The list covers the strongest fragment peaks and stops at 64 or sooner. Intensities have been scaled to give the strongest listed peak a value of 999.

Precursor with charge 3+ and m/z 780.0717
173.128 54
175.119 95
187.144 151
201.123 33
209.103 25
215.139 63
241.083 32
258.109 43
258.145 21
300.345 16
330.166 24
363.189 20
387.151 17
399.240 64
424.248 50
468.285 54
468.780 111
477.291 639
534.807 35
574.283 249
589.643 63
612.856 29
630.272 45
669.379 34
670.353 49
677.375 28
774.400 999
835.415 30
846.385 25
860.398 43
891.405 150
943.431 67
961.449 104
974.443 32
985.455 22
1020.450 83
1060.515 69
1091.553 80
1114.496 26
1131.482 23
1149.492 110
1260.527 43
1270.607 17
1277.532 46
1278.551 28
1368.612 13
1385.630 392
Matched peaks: 175.12 (y1+), 669.38 (y6+), 477.29 (y8++), 534.81 (y9++), 612.86 (y10++), 677.38 (y11++), 670.35 (y16+++), 201.12 (b2+), 330.17 (b3+), 985.46 (b8+), 1114.50 (b9+), 1270.61 (b10+), 1385.63 (b11+), 835.42 (b13++), 468.29 (y8-H2O++), 468.78 (y8-NH3++), 1368.61 (b11-NH3+), 173.13 (a2+), 774.40 (precursor-NH3+++)
ID: SIELEHFEERDKRPRPGSR
Posterior probability: 90%
PTMs: none
Theoretical neutral mass: 2337.1938 Da
Mass error: -0.2 ppm
Backbone bonds with an ion: 8 of 18
Source protein: Serine/threonine-protein kinase DCLK2 (Dclk2, Q6PGN3)
Protein positions: 6-24
Observed mass: 2337.193 Da
Another precursor seems to contribute: TIEKESGDTVQEETSEPNSEK (3+), giving 215.14 (b2+), 363.19 (y3+), 574.28 (y5+), 860.40 (b8+), 891.41 (y8+), 961.45 (b9+), 1020.45 (y9+), 1060.52 (b10+), 1149.49 (y10+)

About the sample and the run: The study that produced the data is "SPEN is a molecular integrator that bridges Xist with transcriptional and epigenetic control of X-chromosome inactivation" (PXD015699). The origin of the sample is Mus musculus. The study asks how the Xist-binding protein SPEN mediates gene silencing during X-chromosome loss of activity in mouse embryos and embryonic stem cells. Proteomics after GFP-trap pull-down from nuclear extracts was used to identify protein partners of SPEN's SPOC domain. The protease used was trypsin. Fragmentation by HCD; spectra measured on Q Exactive HF-X.